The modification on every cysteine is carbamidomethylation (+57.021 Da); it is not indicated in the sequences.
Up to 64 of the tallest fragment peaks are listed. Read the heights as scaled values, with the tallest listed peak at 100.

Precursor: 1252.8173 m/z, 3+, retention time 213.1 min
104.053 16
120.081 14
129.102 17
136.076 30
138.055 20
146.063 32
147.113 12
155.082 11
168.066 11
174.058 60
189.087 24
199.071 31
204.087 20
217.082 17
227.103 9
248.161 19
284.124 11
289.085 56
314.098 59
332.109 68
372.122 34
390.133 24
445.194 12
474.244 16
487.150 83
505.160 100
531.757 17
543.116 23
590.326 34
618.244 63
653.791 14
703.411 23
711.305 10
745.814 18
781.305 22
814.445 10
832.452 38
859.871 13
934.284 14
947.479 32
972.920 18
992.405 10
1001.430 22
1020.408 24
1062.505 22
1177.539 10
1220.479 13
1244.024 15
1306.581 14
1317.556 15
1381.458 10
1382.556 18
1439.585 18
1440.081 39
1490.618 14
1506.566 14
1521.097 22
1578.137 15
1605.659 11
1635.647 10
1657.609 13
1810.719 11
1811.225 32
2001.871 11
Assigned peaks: imm(M) = 104.053; imm(F) = 120.081; y1-H2O = 129.102; imm(Y) = 136.076; y1 = 147.113; y2 = 248.161; GPE internal = 284.124; y8²⁺ = 474.244; y9²⁺ = 531.757; b4 = 543.116; y5 = 590.326; y11²⁺ = 653.791; y6 = 703.411; y12²⁺ = 711.305; y13-H3PO4²⁺ = 745.814; y7-H2O = 814.445; y7 = 832.452; y15-H3PO4²⁺ = 859.871; b7 = 934.284; y8 = 947.479; y17-H3PO4²⁺ = 972.920; y18-H3PO4²⁺ = 1001.430; y9 = 1062.505; y10 = 1177.539; y11 = 1306.581; b11 = 1381.458; y13-H3PO4 = 1490.618; y14-H3PO4 = 1605.659; b13 = 1657.609
Top candidate: MDT(+79.97)DLYDEFGNYIGPELDS(+79.97)DEDDDELGRETK (more likely than not) or MDTDLY(+79.97)DEFGNYIGPELDS(+79.97)DEDDDELGRETK (less likely)
Protein match: 116 kDa U5 small nuclear ribonucleoprotein component (EFTUD2, Q15029)
Protein's organism: Homo sapiens

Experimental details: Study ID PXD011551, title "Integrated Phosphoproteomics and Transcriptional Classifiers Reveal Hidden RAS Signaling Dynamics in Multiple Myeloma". The sample was obtained from Homo sapiens. Recorded for this sample: health: multiple myeloma; strain: MM.1S; extract: phosphopeptide enrichment (Fe3+-IMAC). The peptides result from digestion with trypsin. MS instrument: Q Exactive Plus | fragmentation: HCD.